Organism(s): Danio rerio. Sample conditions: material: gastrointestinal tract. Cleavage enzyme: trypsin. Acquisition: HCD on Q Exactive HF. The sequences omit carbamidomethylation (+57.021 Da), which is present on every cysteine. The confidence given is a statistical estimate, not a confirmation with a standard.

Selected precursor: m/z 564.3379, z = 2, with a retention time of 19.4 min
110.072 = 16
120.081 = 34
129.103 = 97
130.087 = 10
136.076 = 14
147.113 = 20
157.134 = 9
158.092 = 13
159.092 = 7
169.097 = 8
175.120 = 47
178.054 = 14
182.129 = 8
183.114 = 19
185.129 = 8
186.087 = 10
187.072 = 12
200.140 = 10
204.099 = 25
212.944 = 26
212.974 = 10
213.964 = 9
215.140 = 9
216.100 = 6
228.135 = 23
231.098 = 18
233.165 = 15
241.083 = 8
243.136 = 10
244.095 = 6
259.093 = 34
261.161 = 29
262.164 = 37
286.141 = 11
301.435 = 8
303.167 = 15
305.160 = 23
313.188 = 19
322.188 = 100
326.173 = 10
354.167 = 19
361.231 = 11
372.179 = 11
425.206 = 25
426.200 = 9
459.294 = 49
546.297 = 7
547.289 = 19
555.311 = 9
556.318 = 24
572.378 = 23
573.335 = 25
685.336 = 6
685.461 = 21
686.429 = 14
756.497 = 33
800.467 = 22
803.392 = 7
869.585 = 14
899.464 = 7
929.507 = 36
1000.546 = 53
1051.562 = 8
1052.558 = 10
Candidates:
* EEIAIIPSKK: 99%
Modifications: none
Elemental formula: C51H90N12O16
Calculated monoisotopic mass: 1126.6598 Da
Matched intensity: 32%
Backbone bonds with an ion: 6 of 9
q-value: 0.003
Organism: Danio rerio
Observed mass: 1126.661 Da
Cleavage: one end was not made by the enzyme
Explained peaks:
110.072 = 16 [n/a]
120.081 = 34 [n/a]
129.103 = 97 [y1-H2O]
130.087 = 10 [y1-NH3]
136.076 = 14 [n/a]
147.113 = 20 [y1]
157.134 = 9 [n/a]
158.092 = 13 [n/a]
159.092 = 7 [n/a]
169.097 = 8 [n/a]
175.120 = 47 [n/a]
178.054 = 14 [n/a]
182.129 = 8 [n/a]
183.114 = 19 [n/a]
185.129 = 8 [n/a]
186.087 = 10 [n/a]
187.072 = 12 [n/a]
200.140 = 10 [n/a]
204.099 = 25 [n/a]
212.944 = 26 [n/a]
212.974 = 10 [n/a]
213.964 = 9 [n/a]
215.140 = 9 [n/a]
216.100 = 6 [n/a]
228.135 = 23 [n/a]
231.098 = 18 [a2]
233.165 = 15 [n/a]
241.083 = 8 [b2-H2O]
243.136 = 10 [n/a]
244.095 = 6 [n/a]
259.093 = 34 [b2]
261.161 = 29 [n/a]
262.164 = 37 [n/a]
286.141 = 11 [n/a]
301.435 = 8 [n/a]
303.167 = 15 [n/a]
305.160 = 23 [n/a]
313.188 = 19 [internal PSK]
322.188 = 100 [n/a]
326.173 = 10 [n/a]
354.167 = 19 [b3-H2O]
361.231 = 11 [n/a]
372.179 = 11 [b3]
425.206 = 25 [b4-H2O]
426.200 = 9 [n/a]
459.294 = 49 [y4]
546.297 = 7 [n/a]
547.289 = 19 [n/a]
555.311 = 9 [n/a]
556.318 = 24 [n/a]
572.378 = 23 [y5]
573.335 = 25 [n/a]
685.336 = 6 [n/a]
685.461 = 21 [y6]
686.429 = 14 [n/a]
756.497 = 33 [y7]
800.467 = 22 [n/a]
803.392 = 7 [n/a]
869.585 = 14 [y8]
899.464 = 7 [n/a]
929.507 = 36 [n/a]
1000.546 = 53 [n/a]
1051.562 = 8 [n/a]
1052.558 = 10 [n/a]